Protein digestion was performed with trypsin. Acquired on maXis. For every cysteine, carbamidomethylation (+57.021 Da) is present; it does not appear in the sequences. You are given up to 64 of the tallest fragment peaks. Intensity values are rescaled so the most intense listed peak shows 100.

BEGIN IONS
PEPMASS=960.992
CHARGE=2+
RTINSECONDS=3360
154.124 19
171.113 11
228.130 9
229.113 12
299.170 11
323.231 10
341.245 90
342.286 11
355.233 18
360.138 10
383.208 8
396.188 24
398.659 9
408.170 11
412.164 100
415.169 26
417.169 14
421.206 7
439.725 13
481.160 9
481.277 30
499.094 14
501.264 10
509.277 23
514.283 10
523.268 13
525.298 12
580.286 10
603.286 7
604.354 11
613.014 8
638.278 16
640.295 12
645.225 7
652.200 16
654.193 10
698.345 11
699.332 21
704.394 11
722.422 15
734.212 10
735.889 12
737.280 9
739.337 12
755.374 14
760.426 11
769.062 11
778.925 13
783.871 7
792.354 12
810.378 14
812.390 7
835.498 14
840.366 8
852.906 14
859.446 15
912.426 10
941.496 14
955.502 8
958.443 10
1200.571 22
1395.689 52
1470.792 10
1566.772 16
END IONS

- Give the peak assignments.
  523.268 y4, 638.278 y5 +D, 739.337 y6 +T, 810.378 y7 +A, 1395.689 y12, 698.345 y12^2+, 755.374 y13^2+ +N, 1566.772 y14 +G, 783.871 y14^2+, 171.113 b2 +GI, 355.233 b4 +AI, 722.422 b8, 835.498 b9 +L, 792.354 y7-H2O, 509.277 b6-NH3

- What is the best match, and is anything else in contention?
  GIAIGNPVLEFATDFNSR
Match probability: 99%

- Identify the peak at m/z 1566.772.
  m/z 1566.772 = y14; the last 14 residues (GNPVLEFATDFNSR), charge 1+.

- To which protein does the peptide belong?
  Serine carboxypeptidase-like 45 (SCPL45, Q93Y09), residues 204 to 221; the same sequence is also encoded elsewhere (other genes: 2).